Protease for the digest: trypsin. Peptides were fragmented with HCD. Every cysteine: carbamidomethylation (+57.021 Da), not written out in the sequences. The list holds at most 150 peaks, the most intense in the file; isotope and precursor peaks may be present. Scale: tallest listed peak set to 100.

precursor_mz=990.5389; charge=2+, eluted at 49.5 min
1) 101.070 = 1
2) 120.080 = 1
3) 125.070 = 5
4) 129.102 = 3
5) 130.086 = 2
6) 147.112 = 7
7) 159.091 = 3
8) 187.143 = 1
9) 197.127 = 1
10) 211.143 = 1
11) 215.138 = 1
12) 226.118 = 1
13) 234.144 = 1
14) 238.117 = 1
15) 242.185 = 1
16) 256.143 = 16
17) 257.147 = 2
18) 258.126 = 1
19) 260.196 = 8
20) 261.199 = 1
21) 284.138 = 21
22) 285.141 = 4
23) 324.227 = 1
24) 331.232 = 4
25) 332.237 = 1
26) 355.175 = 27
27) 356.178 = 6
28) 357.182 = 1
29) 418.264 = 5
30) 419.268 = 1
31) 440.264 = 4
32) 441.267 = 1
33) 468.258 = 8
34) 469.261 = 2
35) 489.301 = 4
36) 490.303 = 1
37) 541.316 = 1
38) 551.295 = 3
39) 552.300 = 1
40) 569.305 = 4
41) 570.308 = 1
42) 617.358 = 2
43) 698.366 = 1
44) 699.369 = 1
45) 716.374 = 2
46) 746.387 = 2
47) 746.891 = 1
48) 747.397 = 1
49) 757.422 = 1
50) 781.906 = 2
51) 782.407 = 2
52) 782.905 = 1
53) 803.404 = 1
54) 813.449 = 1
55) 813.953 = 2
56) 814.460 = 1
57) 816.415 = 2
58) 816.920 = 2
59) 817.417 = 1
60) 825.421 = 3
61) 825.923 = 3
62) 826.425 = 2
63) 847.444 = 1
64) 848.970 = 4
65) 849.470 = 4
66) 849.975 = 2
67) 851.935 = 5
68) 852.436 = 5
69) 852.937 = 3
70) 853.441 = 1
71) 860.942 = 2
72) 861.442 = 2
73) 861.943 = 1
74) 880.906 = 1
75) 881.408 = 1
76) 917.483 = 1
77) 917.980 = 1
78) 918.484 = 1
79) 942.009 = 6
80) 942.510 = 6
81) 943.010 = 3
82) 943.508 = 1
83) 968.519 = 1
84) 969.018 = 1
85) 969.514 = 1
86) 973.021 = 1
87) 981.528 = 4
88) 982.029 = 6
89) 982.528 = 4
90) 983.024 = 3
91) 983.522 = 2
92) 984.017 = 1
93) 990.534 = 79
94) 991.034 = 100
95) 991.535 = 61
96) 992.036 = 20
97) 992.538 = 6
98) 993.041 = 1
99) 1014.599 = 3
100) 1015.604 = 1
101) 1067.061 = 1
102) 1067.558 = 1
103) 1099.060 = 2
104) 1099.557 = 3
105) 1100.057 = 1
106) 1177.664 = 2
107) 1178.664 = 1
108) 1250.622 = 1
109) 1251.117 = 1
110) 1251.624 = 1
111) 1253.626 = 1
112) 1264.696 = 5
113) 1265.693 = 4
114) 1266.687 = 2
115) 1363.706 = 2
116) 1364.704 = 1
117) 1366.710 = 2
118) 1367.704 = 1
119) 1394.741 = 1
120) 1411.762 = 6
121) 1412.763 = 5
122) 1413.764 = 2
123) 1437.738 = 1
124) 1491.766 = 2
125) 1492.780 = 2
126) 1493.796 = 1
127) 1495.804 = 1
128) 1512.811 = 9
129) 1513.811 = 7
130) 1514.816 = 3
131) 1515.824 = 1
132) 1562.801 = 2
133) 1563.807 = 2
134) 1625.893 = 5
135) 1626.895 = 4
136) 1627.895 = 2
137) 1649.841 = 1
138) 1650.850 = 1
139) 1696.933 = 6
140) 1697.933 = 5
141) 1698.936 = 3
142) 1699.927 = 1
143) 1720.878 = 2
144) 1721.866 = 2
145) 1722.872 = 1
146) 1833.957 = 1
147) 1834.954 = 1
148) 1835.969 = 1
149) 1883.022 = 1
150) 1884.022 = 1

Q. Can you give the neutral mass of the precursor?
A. A neutral mass of 1979.063 Da follows from (m/z − 1.00728) × 2.

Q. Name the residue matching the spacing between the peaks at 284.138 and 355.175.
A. The separation is 71.037, consistent with alanine (A) at residue mass 71.037.

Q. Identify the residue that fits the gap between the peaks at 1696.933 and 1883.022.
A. The gap comes to 186.089. The residue that fits is tryptophan (W), residue mass 186.079.

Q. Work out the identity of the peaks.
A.
y1 +K: 147.112
y2 +L: 260.196
y3 +A: 331.232
y4 +S: 418.264
y5 +A: 489.301
y6 +Q: 617.358
y10: 1014.599
y11 +Y: 1177.664
y12 +S: 1264.696
y13 +F: 1411.762
y14 +T: 1512.811
y15 +L: 1625.893
y15^2+: 813.449
y16 +A: 1696.933
y16^2+: 848.970
y17 +W: 1883.022
y17^2+: 942.009
b2 +PW: 284.138
b3 +A: 355.175
b4 +L: 468.258
b5 +T: 569.305
b6 +F: 716.374
b7 +S: 803.404
b11: 1250.622
b12 +L: 1363.706
b13 +Q: 1491.766
b13^2+: 746.387
b14 +A: 1562.801
b14^2+: 781.906
b15 +S: 1649.841
b15^2+: 825.421
b16 +A: 1720.878
b16^2+: 860.942
b17 +L: 1833.957
b17^2+: 917.483
y1-18: 129.102
y1-17: 130.086
y2-18: 242.185
y13-17: 1394.741
b5-18: 551.295
b6-18: 698.366
b15-18^2+: 816.415
b16-18^2+: 851.935
a2: 256.143
a4: 440.264
prec-18^2+: 981.528
prec-17^2+: 982.029
prec^2+: 990.534
LT-28 internal: 187.143
LT-18 internal: 197.127
LT internal: 215.138
imm(Q): 101.070
imm(F): 120.080
imm(W): 159.091
a2 13C: 257.147
y2 13C: 261.199
b2 13C: 285.141
y3 13C: 332.237
b3 13C: 356.178
b3 13C2: 357.182
y4 13C: 419.268
a4 13C: 441.267
b4 13C: 469.261
y5 13C: 490.303
b5-18 13C: 552.300
b5 13C: 570.308
b6-18 13C: 699.369
b13^2+ 13C: 746.891
b13^2+ 13C2: 747.397
b14^2+ 13C: 782.407
b14^2+ 13C2: 782.905
y15^2+ 13C: 813.953
y15^2+ 13C2: 814.460
b15-18^2+ 13C: 816.920
b15-18^2+ 13C2: 817.417
b15^2+ 13C: 825.923
b15^2+ 13C2: 826.425
y16^2+ 13C: 849.470
y16^2+ 13C2: 849.975
b16-18^2+ 13C: 852.436
b16-18^2+ 13C2: 852.937
b16-18^2+ 13C3: 853.441
b16^2+ 13C: 861.442
b16^2+ 13C2: 861.943
b17^2+ 13C: 917.980
b17^2+ 13C2: 918.484
y17^2+ 13C: 942.510
y17^2+ 13C2: 943.010
y17^2+ 13C3: 943.508
prec-17^2+ 13C: 982.528
prec-17^2+ 13C2: 983.024
prec-17^2+ 13C3: 983.522
prec^2+ 13C: 991.034
prec^2+ 13C2: 991.535
prec^2+ 13C3: 992.036
y10 13C: 1015.604
y11 13C: 1178.664
b11 13C: 1251.624
y12 13C: 1265.693
y12 13C2: 1266.687
b12 13C: 1364.704
y13 13C: 1412.763
y13 13C2: 1413.764
b13 13C: 1492.780
y14 13C: 1513.811
y14 13C2: 1514.816
y14 13C3: 1515.824
b14 13C: 1563.807
y15 13C: 1626.895
y15 13C2: 1627.895
b15 13C: 1650.850
y16 13C: 1697.933
y16 13C2: 1698.936
y16 13C3: 1699.927
b17 13C: 1834.954
b17 13C2: 1835.969
y17 13C: 1884.022

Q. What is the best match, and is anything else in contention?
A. PWALTFSYGRALQASALK
Confidence in the match: 99%

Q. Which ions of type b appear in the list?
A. b2, b3, b4, b5, b6, b7, b11, b12, b13, b14, b15, b16 and b17.

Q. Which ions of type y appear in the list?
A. y1, y2, y3, y4, y5, y6, y10, y11, y12, y13, y14, y15, y16 and y17.

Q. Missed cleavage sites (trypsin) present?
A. 1, after R10.